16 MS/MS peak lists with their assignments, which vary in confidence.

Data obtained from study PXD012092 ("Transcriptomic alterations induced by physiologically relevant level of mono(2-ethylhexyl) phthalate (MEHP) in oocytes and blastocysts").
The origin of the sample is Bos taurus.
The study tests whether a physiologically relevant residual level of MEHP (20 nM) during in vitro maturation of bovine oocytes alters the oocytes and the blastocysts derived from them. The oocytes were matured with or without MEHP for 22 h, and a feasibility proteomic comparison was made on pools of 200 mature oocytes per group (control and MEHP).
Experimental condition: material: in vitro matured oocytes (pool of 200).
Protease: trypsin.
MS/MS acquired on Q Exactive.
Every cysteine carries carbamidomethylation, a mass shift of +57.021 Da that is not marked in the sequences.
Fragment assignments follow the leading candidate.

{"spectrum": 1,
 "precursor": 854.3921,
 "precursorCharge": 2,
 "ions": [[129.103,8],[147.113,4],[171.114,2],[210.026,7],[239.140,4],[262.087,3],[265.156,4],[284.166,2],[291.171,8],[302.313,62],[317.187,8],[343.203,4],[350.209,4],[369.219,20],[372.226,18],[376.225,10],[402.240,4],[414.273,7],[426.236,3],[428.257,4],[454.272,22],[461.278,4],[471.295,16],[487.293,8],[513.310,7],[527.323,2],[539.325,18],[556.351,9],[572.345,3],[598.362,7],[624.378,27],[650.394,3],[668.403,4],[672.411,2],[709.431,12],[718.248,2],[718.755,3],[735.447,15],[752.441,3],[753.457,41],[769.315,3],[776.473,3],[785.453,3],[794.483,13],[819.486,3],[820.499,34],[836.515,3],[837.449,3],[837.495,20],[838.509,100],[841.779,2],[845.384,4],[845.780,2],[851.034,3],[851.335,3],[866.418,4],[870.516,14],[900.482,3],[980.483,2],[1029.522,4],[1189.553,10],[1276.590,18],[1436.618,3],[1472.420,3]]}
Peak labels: y1 (147.113), y4 (414.273), y5 (471.295), y8 (785.453), y9 (900.482), y10 (1029.522), y11 (1189.553), y12 (1276.590), y13 (1436.618), b2 (171.114), y1-H2O (129.103), y5-NH3 (454.272), precursor-H2O^2 (845.384)
Candidate peptides: {"LGTCSCEDNSLGPGLK": 0.90}

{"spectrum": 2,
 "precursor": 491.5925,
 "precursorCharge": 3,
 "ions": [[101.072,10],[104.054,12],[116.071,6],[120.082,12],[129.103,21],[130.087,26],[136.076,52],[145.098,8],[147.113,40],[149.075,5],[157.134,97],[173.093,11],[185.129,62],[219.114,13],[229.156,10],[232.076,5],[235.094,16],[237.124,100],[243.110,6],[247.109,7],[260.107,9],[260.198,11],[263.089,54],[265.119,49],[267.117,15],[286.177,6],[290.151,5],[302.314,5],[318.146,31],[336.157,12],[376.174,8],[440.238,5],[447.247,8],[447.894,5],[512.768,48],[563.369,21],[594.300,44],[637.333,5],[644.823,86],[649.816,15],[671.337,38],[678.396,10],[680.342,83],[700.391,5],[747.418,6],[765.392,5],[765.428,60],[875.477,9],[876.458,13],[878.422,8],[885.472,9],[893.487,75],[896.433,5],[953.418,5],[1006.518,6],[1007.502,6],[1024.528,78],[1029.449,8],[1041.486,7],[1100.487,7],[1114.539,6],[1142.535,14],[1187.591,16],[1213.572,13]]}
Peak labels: y1 (147.113), y2 (260.198), y4 (563.369), y5 (678.396), y6 (765.428), y7 (893.487), y7^2 (447.247), y8 (1024.528), y8^2 (512.768), y9 (1187.591), y9^2 (594.300), y10^2 (644.823), y11^2 (680.342), b2 (185.129), b3 (286.177), b10 (1213.572), y1-H2O (129.103), y1-NH3 (130.087), y6-H2O (747.418), y7-H2O (875.477), y7-NH3 (876.458), y8-H2O (1006.518), y8-NH3 (1007.502), y11-H2O^2 (671.337), a2 (157.134), int. AT-CO (145.098), int. AT (173.093), int. TY-CO (237.124), int. TY-H2O (247.109), int. MQ (260.107), int. TY (265.119), int. ATY-H2O (318.146), int. ATY (336.157), Q immonium (101.072), M immonium (104.054), F immonium (120.082), Y immonium (136.076)
Candidate peptides: {"IATYMQSDRFLK": 0.99}

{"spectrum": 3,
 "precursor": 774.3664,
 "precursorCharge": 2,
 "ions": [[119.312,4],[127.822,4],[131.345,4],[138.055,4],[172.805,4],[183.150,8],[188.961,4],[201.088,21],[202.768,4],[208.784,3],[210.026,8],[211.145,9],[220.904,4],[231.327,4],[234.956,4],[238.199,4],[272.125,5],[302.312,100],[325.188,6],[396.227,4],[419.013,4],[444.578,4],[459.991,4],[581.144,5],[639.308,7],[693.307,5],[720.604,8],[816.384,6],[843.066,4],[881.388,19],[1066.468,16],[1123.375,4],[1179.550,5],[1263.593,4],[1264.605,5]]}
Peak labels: y6 (693.307), y8 (881.388), y10 (1066.468), y11 (1179.550), b2 (201.088), b3 (272.125), int. PLN (325.188), int. APLN (396.227)
Candidate peptides: {"AEAPLNASTSDQSEK": 0.90}

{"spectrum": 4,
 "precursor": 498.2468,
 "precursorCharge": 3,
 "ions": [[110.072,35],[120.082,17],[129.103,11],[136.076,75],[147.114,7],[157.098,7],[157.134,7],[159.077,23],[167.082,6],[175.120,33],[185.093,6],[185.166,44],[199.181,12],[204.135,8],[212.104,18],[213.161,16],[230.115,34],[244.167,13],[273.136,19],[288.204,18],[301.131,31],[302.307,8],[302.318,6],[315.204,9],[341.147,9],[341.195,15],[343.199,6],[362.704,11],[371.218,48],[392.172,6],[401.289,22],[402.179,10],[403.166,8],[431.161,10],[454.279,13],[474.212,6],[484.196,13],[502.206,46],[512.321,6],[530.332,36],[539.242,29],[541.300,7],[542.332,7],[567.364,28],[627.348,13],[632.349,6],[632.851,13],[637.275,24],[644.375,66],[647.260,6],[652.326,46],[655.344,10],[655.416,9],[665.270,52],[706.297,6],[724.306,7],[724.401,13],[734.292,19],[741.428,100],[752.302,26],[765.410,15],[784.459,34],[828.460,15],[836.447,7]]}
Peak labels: y1 (175.120), y2 (288.204), y3 (401.289), y4 (530.332), y5 (644.375), y6 (741.428), y6^2 (371.218), y7 (828.460), b2 (301.131), b5 (502.206), b6 (665.270), b7 (752.302), y4-H2O (512.321), y5-NH3 (627.348), y6-NH3 (724.401), y6-NH3^2 (362.704), b5-H2O (484.196), b6-H2O (647.260), b7-H2O (734.292), a2 (273.136), a5 (474.212), a6 (637.275), a7 (724.306), int. SP-CO (157.098), int. SP-H2O (167.082), int. SP (185.093), int. PN (212.104), int. PNE (341.147), H immonium (110.072), Y immonium (136.076)
Candidate peptides: {"HYGSGYSPNELLR": 0.99}

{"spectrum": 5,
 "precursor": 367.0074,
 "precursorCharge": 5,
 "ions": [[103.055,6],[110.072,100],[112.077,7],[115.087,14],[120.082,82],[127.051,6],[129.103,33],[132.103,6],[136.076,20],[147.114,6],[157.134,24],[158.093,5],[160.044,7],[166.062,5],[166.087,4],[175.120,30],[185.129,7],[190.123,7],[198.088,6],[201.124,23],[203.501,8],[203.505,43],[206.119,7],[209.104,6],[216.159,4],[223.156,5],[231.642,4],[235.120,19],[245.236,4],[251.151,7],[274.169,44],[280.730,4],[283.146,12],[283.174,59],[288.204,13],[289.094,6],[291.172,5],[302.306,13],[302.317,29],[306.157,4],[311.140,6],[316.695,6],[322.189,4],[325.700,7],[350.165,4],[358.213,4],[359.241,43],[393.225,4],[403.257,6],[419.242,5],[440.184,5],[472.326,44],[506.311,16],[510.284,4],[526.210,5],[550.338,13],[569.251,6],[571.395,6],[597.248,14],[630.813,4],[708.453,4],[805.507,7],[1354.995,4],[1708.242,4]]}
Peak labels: y1 (175.120), y2 (288.204), y3 (359.241), y4 (472.326), y5 (571.395), y6 (708.453), y7 (805.507), y7^2 (403.257), b11^2 (630.813), y1-NH3 (158.093), int. FKPH (510.284), H immonium (110.072), F immonium (120.082)
Candidate peptides: {"GNAHEELFKPHVLALR": 0.90}

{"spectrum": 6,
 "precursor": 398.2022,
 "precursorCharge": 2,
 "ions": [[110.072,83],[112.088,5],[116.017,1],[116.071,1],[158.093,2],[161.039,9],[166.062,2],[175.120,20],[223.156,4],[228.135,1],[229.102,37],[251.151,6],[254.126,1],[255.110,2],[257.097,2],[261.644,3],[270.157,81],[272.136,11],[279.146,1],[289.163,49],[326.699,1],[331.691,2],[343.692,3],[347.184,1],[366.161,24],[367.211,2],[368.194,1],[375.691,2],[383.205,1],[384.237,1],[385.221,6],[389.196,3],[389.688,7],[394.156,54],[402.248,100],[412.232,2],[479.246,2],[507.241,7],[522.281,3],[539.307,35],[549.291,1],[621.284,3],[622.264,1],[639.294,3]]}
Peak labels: y1 (175.120), b2 (229.102), b3 (366.161), b6 (621.284), y1-NH3 (158.093), y4-H2O (412.232), y5-H2O (549.291), precursor-H2O^2 (389.196), precursor-NH3^2 (389.688), H immonium (110.072), R-NH3 immonium (112.088)
Candidate peptides: {"MPHSPAR": 0.65, "none of these": 0.35}

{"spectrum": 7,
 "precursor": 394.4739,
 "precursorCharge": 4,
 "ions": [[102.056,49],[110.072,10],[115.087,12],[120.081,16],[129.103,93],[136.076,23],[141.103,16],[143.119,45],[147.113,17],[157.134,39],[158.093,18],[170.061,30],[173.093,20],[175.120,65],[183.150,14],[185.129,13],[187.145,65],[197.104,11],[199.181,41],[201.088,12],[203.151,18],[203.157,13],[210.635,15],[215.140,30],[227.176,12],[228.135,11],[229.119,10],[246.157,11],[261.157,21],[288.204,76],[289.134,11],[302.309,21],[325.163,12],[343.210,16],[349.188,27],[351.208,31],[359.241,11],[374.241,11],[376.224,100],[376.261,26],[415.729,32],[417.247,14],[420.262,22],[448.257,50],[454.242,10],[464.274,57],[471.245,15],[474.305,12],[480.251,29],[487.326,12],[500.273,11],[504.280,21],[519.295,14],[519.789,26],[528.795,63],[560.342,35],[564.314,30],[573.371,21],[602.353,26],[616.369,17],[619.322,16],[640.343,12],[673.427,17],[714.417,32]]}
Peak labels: y1 (175.120), y2 (288.204), y3 (417.247), y4 (504.280), y6 (714.417), y8^2 (464.274), y9^2 (528.795), y10^2 (564.314), b3 (349.188), b4 (448.257), b5 (519.295), y1-NH3 (158.093), y9-H2O^2 (519.789), b9-NH3^2 (471.245), a4 (420.262), int. GVA (228.135), E immonium (102.056), Y immonium (136.076)
Candidate peptides: {"KYGVAEGRPLSELR": 0.99}

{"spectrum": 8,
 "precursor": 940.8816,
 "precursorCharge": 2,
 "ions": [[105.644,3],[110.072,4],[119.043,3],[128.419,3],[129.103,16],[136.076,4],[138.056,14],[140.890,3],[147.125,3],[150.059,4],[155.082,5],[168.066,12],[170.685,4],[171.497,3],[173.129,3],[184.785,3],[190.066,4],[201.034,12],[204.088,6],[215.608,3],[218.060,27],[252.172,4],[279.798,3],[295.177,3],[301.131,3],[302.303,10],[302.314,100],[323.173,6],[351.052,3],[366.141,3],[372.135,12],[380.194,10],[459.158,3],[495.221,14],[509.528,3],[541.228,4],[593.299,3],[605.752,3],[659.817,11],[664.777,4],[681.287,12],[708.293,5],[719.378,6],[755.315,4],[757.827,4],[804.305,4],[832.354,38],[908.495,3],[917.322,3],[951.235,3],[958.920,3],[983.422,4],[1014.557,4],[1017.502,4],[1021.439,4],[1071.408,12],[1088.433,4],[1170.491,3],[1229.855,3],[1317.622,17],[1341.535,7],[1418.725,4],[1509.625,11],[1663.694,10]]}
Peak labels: y1 (150.059), y5 (593.299), y8 (983.422), y12 (1341.535), y14 (1509.625), y14^2 (755.315), y16 (1663.694), y16^2 (832.354), b2 (218.060), b4 (372.135), a2 (190.066), int. PGPA (323.173), int. PGPAG (380.194), int. PGPAGD (495.221)
Candidate peptides: {"GCPGPAGDADTCEKESVM": 0.90}

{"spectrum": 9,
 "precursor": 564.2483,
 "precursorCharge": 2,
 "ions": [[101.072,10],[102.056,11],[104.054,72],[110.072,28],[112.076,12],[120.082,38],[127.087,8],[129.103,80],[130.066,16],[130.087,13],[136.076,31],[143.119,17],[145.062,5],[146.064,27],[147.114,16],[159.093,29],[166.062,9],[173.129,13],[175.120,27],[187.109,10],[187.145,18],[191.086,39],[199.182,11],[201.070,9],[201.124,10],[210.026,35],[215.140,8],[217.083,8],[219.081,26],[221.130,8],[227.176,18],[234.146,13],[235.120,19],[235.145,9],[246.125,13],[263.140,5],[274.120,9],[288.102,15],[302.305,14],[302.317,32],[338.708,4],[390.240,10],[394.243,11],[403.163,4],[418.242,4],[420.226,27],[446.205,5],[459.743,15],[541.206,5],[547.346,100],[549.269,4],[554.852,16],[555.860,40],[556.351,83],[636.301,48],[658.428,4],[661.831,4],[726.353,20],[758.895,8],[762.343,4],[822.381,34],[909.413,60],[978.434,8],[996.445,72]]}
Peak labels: y1 (147.114), y2 (234.146), y3 (420.226), y4 (549.269), y5 (636.301), y6 (822.381), y7 (909.413), y8 (996.445), b2 (219.081), y1-H2O (129.103), y1-NH3 (130.087), y7-H2O^2 (446.205), y8-H2O (978.434), b2-H2O (201.070), b3-H2O (288.102), a2 (191.086), int. WSE (403.163), E immonium (102.056), M immonium (104.054), W immonium (159.093)
Candidate peptides: {"MSSWSEWSK": 0.99}

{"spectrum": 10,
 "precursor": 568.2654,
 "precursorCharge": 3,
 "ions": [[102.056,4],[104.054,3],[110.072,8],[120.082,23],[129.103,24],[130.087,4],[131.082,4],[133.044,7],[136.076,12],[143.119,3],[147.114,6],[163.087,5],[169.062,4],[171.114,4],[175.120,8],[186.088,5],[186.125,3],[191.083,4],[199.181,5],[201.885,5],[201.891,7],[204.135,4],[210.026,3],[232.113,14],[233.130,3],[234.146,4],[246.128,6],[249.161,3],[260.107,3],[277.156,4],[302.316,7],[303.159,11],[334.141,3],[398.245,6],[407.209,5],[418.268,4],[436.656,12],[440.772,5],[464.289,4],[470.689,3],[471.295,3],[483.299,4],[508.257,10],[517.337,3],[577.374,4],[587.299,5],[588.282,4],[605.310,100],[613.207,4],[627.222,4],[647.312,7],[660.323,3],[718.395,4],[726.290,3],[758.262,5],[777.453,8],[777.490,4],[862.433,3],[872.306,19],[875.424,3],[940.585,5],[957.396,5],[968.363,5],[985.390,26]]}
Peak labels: y1 (175.120), y3 (407.209), y4 (508.257), y5 (605.310), y5^2 (303.159), y6 (718.395), b2 (260.107), b5 (627.222), b6 (758.262), b7 (872.306), b7^2 (436.656), b8 (985.390), y5-H2O (587.299), y5-NH3 (588.282), b8-NH3 (968.363), a1 (133.044), a2 (232.113), a8 (957.396), M immonium (104.054), H immonium (110.072)
Candidate peptides: {"CVDDHMNLIPTMTR": 0.99}

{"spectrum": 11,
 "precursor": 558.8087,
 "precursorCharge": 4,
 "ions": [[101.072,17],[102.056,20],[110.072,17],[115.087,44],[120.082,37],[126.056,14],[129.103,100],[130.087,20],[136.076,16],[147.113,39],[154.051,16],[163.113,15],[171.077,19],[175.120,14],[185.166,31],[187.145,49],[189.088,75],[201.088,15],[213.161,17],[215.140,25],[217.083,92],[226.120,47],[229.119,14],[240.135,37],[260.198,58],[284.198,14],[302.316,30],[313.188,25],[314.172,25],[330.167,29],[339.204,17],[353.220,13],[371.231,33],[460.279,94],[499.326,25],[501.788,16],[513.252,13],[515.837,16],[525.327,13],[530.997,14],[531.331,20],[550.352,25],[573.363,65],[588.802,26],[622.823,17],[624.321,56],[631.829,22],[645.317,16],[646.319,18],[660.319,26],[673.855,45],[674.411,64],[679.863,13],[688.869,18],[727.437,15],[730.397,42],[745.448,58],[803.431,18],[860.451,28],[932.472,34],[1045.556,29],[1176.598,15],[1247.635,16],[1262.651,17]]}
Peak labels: y1 (147.113), y2 (260.198), y4 (460.279), y5 (573.363), y6 (674.411), y7 (745.448), b3 (371.231), b10 (1262.651), b10^2 (631.829), y1-H2O (129.103), y1-NH3 (130.087), y7-H2O (727.437), b2-H2O (240.135), b3-H2O (353.220), b4-H2O (513.252), b5-H2O (660.319), b10-H2O^2 (622.823), a1 (102.056), int. IAE (314.172), Q immonium (101.072), F immonium (120.082)
Candidate peptides: {"EKLCFLDKVEPQATIAEIK": 0.90}

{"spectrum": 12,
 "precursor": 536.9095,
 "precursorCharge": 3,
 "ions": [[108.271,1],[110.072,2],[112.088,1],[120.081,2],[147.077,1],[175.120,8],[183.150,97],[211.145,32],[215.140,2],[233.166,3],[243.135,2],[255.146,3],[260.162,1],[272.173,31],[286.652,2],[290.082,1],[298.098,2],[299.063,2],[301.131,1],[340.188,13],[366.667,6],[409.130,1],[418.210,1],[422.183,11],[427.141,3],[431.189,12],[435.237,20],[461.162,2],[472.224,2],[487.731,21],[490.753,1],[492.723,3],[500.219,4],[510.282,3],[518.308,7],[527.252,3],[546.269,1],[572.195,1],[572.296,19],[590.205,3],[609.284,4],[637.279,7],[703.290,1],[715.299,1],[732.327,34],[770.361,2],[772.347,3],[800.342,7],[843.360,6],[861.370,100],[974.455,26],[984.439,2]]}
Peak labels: y1 (175.120), y2 (272.173), b8 (861.370), y2-NH3 (255.146), b8-H2O (843.360), R-NH3 immonium (112.088), F immonium (120.081)
Candidate peptides: {"AFQEQGEAGCASTPR": 0.60, "none of these": 0.40}

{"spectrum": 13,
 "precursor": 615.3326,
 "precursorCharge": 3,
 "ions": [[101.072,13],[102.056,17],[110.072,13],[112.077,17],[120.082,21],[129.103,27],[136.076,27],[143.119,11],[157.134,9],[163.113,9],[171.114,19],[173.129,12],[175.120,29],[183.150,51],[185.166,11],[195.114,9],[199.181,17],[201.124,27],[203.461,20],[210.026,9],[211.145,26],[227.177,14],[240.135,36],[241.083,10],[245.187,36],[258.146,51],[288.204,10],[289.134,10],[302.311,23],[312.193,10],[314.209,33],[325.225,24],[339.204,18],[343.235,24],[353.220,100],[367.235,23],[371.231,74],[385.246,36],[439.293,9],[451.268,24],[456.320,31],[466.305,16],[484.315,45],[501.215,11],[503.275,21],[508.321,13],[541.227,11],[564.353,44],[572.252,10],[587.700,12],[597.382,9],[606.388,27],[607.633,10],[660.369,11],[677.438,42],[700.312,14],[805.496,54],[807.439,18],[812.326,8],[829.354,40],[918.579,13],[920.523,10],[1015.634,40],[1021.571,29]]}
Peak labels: y1 (175.120), y2 (288.204), y3 (451.268), y4 (564.353), y5 (677.438), y6 (805.496), y7 (918.579), y8 (1015.634), y8^2 (508.321), b2 (289.134), b4 (501.215), b5 (572.252), b6 (700.312), b7 (829.354), b7-NH3 (812.326), int. PLQ (339.204), int. PDAQE (541.227), Q immonium (101.072), E immonium (102.056), Y immonium (136.076)
Candidate peptides: {"KCPDAQEPLQILYIR": 0.99}

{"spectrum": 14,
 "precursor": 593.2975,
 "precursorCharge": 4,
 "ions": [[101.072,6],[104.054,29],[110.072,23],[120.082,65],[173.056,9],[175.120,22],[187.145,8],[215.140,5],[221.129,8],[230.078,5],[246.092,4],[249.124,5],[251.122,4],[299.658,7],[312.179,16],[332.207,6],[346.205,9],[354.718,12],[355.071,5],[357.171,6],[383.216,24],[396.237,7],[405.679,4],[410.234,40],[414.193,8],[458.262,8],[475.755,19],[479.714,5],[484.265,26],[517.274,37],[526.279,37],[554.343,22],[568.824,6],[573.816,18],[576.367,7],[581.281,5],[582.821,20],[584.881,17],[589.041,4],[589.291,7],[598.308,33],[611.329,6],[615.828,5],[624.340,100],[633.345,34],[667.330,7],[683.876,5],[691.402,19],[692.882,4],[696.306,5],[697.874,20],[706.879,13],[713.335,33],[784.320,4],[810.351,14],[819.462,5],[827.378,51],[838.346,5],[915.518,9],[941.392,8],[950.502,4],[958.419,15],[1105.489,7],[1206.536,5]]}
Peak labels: y1 (175.120), y2 (312.179), y3 (383.216), y4 (484.265), y5 (598.308), y5^2 (299.658), y6 (713.335), y6^2 (357.171), y7 (827.378), y7^2 (414.193), y8 (958.419), y8^2 (479.714), y9 (1105.489), y10 (1206.536), b5 (554.343), b6 (691.402), b6^2 (346.205), b7 (819.462), b7^2 (410.234), b8 (950.502), b8^2 (475.755), b9^2 (526.279), b10^2 (582.821), b11^2 (633.345), b12^2 (706.879), y5-NH3 (581.281), y6-NH3 (696.306), y7-NH3 (810.351), y7-NH3^2 (405.679), y8-NH3 (941.392), b9-H2O^2 (517.274), b10-H2O^2 (573.816), b11-H2O^2 (624.340), b12-H2O^2 (697.874), precursor-NH3^4 (589.041), int. TI-CO (187.145), int. TI (215.140), int. TF-CO (221.129), int. ND (230.078), int. MN (246.092), int. TF (249.124), Q immonium (101.072), M immonium (104.054), H immonium (110.072), F immonium (120.082), precursor-NH3^4 isotope (589.291)
Candidate peptides: {"RVLGQHQMTITFMNDNTAHR": 0.99}

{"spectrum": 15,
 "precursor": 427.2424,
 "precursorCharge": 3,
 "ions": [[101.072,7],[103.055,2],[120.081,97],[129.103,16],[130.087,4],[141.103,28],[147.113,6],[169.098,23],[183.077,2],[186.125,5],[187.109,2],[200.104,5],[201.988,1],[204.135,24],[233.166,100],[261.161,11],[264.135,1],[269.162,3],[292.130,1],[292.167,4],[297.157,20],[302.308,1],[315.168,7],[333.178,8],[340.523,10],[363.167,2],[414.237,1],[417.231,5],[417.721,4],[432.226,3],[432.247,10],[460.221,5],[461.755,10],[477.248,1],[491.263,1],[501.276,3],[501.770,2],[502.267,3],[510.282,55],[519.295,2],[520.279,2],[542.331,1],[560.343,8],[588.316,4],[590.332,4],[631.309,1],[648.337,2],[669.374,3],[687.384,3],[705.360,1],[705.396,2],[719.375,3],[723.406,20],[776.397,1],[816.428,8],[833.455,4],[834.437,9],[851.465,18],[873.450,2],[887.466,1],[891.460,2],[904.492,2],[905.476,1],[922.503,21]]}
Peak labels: y1 (147.113), y2 (204.135), y3 (333.178), y4 (432.247), y5 (560.343), y6 (723.406), y7 (851.465), y8 (922.503), y8^2 (461.755), y9^2 (510.282), y9^3 (340.523), b2 (261.161), y1-H2O (129.103), y1-NH3 (130.087), y2-H2O (186.125), y2-NH3 (187.109), y3-H2O (315.168), y4-H2O (414.237), y5-H2O (542.331), y6-H2O (705.396), y7-H2O (833.455), y7-NH3 (834.437), y7-H2O^2 (417.231), y7-NH3^2 (417.721), y8-H2O (904.492), y8-NH3 (905.476), y9-H2O^2 (501.276), y9-NH3^2 (501.770), a2 (233.166), int. PA-CO (141.103), int. PA (169.098), int. AQ (200.104), int. QY-CO (264.135), int. QY (292.130), int. YK (292.167), int. PAQ (297.157), int. AQY (363.167), int. PAQY (460.221), int. AQYK (491.263), int. QYKV (519.295), int. YKVE (520.279), int. PAQYK (588.316), int. PAQYKV (687.384), Q immonium (101.072), F immonium (120.081)
Candidate peptides: {"FIPAQYKVEGK": 0.99}

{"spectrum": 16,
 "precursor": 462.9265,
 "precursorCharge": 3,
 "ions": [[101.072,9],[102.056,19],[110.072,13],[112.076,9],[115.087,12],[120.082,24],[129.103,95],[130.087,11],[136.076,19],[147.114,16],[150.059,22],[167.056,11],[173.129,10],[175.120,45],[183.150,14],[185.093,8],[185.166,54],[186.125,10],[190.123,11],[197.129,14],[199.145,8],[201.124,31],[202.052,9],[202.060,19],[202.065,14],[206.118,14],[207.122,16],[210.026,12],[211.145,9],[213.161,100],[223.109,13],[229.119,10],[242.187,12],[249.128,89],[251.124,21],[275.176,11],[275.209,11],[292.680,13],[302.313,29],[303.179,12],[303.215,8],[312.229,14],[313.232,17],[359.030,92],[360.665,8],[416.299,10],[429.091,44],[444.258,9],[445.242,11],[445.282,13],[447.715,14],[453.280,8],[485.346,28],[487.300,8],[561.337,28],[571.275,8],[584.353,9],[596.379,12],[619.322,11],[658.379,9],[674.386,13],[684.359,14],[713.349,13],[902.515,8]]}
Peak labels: y1 (175.120), y5 (561.337), b7 (713.349), y4-H2O (444.258), y4-NH3 (445.242), a2 (115.087), E immonium (102.056)
Candidate peptides: {"AAPKEESIVSSLR": 0.90}